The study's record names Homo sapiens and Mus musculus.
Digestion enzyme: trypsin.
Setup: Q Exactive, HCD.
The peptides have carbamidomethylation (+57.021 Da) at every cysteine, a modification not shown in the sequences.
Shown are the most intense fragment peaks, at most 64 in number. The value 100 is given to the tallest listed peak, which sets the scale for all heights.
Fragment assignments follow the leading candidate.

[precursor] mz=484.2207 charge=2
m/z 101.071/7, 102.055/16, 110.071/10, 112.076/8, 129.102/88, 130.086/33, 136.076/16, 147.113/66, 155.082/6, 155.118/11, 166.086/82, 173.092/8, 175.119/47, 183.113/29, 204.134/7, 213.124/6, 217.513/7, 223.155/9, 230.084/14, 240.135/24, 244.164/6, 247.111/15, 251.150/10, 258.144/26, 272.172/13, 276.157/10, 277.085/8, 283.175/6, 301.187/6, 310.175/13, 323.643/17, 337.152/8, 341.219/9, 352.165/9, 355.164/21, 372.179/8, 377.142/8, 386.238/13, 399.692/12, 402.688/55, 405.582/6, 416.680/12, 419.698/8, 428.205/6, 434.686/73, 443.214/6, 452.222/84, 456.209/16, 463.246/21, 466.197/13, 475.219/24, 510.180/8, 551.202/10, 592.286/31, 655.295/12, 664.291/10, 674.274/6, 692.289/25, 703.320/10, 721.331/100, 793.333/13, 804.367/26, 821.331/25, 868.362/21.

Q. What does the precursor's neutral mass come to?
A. M = (m/z − 1.00728) × 2 = 966.427 Da.

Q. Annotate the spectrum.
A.
175.119	y1
463.246	y3
592.286	y4
721.331	y5
868.362	y6
434.686	y6^2
247.111	b2
703.320	y5-18
352.165	y5-18^2
804.367	y6-64
402.688	y6-64^2
183.113	b2-64
452.222	prec-64^2
475.219	prec-18^2
102.055	E immonium

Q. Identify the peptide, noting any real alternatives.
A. VM[Oxidation]EECKR
How sure: 0.99

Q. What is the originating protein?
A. Vesicle-associated membrane protein-associated protein B/C (VAPB, O95292, Homo sapiens), residues 169 to 175.